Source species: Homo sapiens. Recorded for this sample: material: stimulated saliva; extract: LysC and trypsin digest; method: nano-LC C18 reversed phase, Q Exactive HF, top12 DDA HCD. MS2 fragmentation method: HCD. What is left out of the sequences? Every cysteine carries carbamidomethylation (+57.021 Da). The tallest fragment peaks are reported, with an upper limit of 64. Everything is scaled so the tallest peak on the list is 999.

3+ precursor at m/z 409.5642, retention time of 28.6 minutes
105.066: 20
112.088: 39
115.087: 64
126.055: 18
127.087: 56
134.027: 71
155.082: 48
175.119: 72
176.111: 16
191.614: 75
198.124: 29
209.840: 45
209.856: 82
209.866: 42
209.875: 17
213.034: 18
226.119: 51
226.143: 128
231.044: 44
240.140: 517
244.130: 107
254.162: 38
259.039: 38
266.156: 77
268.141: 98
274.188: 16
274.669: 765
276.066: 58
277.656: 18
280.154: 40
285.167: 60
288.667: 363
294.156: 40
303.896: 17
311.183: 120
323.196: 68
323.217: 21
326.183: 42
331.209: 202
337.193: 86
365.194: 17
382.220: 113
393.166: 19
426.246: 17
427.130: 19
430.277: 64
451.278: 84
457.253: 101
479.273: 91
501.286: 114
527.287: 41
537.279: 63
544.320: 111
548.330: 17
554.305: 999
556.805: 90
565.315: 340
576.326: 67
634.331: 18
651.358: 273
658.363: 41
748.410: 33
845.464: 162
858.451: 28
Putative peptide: PQRPPPPGRPQ (almost certain)
PTMs: none; Chemical formula: C54H87N19O14; Theoretical neutral mass: 1225.6680 Da; Error: +2.3 ppm; Explained intensity: 64%; Protein: Basic salivary proline-rich protein 3 (PRB3, Q04118); Species: Homo sapiens; Observed mass: 1225.671 Da
Ions assigned: immonium R-NH3 (112.088); internal PG-CO (127.087); internal PG (155.082); b3^2 (191.614); a2 (198.124); b2 (226.119); b4^2 (240.140); y2 (244.130); internal RP (254.162); y5^2 (277.656); b5-NH3^2 (280.154); internal QR (285.167); b5^2 (288.667); internal PGR (311.183); y6^2 (326.183); b6^2 (337.193); b3-NH3 (365.194); b3 (382.220); a4 (451.278); y4 (457.253); b4 (479.273); y9^2 (501.286); y5-NH3 (537.279); a5 (548.330); y5 (554.305); y10-NH3^2 (556.805); y10^2 (565.315); b5 (576.326); y6-NH3 (634.331); y6 (651.358); y7 (748.410); y8 (845.464)